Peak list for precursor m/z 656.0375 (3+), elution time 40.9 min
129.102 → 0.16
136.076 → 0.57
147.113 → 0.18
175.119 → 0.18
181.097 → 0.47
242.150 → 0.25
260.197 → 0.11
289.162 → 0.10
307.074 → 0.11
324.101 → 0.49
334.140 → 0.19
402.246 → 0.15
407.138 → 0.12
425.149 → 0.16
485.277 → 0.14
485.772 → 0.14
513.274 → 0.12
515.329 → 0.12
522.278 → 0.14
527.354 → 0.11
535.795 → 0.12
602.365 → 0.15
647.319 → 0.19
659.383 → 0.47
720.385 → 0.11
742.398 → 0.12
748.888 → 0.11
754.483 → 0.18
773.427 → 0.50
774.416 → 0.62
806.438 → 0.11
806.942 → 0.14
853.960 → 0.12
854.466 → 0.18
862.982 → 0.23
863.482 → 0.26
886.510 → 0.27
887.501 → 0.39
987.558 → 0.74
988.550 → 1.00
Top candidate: LQLKQEEIRADN(deam)GPIIK (prob. 75%) / LQLKQ(deam)EEIRADNGPIIK (prob. 5%)
Protein: Chromosome condensation protein dpy-27 (dpy-27, P48996); Residues: 807-823; Species: Caenorhabditis elegans
Matched peaks, taking the likeliest candidate: 147.113 y1 | 260.197 y2 | 527.354 y5 | 742.398 y13²⁺ | 806.438 y14²⁺ | 862.982 y15²⁺ | 242.150 b2 | 720.385 b12²⁺ | 748.888 b13²⁺ | 853.960 b15²⁺ | 129.102 y1-H2O | 854.466 y15-NH3²⁺ | 806.942 y14²⁺ iso1 | 863.482 y15²⁺ iso1

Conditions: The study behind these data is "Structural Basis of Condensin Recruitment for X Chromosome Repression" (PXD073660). Species: Caenorhabditis elegans. Experimental condition: treatment: BS3 cross-linking; dose: 0.5 mM BS3; extract: in-gel trypsin digest of cross-linked bands. Proteolysis was carried out with trypsin. These spectra were measured on Orbitrap Ascend.